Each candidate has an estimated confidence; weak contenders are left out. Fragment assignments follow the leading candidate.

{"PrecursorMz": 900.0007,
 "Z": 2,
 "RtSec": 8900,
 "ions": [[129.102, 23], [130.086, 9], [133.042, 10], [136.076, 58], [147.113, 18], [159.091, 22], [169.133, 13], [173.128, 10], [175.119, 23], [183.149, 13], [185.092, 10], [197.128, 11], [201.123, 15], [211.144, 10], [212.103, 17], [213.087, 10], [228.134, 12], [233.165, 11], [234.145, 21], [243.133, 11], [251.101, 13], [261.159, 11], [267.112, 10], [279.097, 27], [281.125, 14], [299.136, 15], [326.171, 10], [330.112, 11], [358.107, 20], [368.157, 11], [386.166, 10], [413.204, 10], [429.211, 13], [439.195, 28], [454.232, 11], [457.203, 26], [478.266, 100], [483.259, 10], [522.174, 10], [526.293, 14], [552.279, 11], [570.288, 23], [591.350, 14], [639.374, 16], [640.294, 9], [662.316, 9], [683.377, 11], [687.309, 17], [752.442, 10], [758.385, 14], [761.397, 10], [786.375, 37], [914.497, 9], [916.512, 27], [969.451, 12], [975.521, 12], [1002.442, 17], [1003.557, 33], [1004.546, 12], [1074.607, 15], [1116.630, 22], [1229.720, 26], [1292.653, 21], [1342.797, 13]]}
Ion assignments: 147.11: y1, 234.15: y2, 478.27: y4, 591.35: y5, 916.51: y8, 1116.63: y10, 1229.72: y11, 1342.80: y12, 185.09: b2, 299.14: b3, 386.17: b4, 457.20: b5, 570.29: b6, 683.38: b7, 129.10: y1-H2O, 130.09: y1-NH3, 281.13: b3-H2O, 368.16: b4-H2O, 439.20: b5-H2O, 552.28: b6-H2O, 429.21: a5, 169.13: internal PV-CO, 173.13: internal LS-CO, 183.15: internal IP-CO, 197.13: internal PV, 201.12: internal LS, 211.14: internal IP, 212.10: internal PN, 243.13: internal EI, 326.17: internal PVE, 413.20: internal SPVE, 483.26: internal PNSAI
Top candidate: SPNSAILLSPVEIPFSK, near certain
Modifications: none
Formula: C83H135N19O25
Precursor mass error: -0.4 ppm
Intensity explained: 52%
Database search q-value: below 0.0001
Source protein: Syntabulin (Sybu, Q8BHS8)
Measured neutral mass: 1797.987 Da

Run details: The sample was obtained from Mus musculus. Conditions of this sample: genotype: wild type. The peptides come from proteins digested with trypsin. Spectra from Q Exactive Plus, fragmentation method HCD.